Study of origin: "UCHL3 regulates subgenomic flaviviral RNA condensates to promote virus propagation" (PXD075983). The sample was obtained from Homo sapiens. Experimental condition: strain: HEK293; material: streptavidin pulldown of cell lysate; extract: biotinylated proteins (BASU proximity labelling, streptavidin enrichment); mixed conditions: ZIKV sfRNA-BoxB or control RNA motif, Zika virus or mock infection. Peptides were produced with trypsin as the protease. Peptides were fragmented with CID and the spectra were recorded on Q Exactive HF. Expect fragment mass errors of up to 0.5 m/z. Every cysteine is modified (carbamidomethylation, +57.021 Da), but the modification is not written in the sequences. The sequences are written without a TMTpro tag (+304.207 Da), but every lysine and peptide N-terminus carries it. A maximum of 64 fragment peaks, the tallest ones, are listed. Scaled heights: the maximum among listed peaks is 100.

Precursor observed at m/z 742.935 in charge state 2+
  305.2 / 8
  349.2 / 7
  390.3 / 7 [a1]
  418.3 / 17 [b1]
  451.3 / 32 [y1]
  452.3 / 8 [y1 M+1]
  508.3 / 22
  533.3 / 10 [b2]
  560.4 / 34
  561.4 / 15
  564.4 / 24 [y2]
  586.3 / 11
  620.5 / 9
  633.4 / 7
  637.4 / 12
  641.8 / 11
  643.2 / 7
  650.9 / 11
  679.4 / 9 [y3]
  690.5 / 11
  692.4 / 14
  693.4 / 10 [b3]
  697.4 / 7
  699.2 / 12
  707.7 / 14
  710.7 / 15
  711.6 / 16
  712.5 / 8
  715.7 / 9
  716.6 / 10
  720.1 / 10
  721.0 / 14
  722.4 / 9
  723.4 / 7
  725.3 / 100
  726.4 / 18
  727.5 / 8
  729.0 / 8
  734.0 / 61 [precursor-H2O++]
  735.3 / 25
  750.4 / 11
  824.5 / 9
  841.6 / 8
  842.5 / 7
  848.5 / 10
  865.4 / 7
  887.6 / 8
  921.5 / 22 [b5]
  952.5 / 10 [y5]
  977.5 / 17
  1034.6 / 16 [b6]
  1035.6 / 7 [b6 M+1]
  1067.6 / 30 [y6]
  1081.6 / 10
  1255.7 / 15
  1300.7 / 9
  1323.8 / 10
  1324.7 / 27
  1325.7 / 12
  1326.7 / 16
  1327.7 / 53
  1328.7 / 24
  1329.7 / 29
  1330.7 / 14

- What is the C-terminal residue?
  It is lysine (K).

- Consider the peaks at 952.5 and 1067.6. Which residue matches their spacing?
  The spacing comes out at 115.1. That corresponds to aspartate (D), residue mass 115.0.

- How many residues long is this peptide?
  7 residues in total.

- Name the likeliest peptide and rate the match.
  * LDCLDLK - fairly high
* LDDICLK - very low
More than one peptide fits the precursor and some of the fragments.

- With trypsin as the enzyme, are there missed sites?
  Missed sites: 0.

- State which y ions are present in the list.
  y1, y2, y3, y5 and y6.

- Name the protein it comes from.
  Protein phosphatase 1 regulatory subunit 37 (PPP1R37, O75864), residues 109 to 115.

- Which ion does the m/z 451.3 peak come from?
  The ion y1 gives the peak at m/z 451.3; it corresponds to the last residue (K), charge 1+.